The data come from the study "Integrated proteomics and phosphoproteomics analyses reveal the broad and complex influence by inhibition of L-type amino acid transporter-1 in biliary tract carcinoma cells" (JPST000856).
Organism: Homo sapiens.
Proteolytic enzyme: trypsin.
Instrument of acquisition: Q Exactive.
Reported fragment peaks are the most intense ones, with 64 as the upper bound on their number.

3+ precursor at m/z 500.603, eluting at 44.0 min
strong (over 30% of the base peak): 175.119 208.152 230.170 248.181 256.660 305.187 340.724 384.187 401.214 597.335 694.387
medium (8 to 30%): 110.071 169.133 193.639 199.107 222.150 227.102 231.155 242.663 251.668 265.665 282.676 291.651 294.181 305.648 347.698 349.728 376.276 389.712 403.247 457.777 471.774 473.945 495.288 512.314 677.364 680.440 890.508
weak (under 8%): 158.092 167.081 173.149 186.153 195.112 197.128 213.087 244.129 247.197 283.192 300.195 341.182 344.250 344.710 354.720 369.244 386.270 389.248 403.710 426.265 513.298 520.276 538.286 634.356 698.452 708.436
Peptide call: [+229.1629]-RGS[+79.9663]PVPPVPER
Assignment confidence: 0.99
Mods: a TMT 6/10/11-plex tag on the N-terminus and phosphorylation on S3 | Calculated mass: 1498.7860 Da | Bonds covered: 7 of 10 | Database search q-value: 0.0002 | Organism: Homo sapiens | Measured neutral mass: 1498.787 Da
Assignments: 158.092 = y1-NH3 | 169.133 = internal PV-CO | 175.119 = y1 | 193.639 = b1²⁺ | 195.112 = internal PP | 197.128 = internal PV | 199.107 = internal PE-CO | 222.150 = b2²⁺ | 227.102 = internal PE | 230.170 = cleaved tag | 256.660 = b3-H3PO4²⁺ | 294.181 = internal PVP | 305.187 = b4-H3PO4²⁺ | 305.648 = b3²⁺ | 347.698 = y6²⁺ | 354.720 = b5-H3PO4²⁺ | 384.187 = y3-NH3 | 386.270 = b1 | 401.214 = y3 | 403.247 = b6-H3PO4²⁺ | 403.710 = b5²⁺ | 426.265 = b2-NH3 | 512.314 = b3-H3PO4 | 520.276 = internal PPVPE | 597.335 = y5 | 677.364 = y6-NH3 | 694.387 = y6 | 708.436 = b5-H3PO4 | 890.508 = y8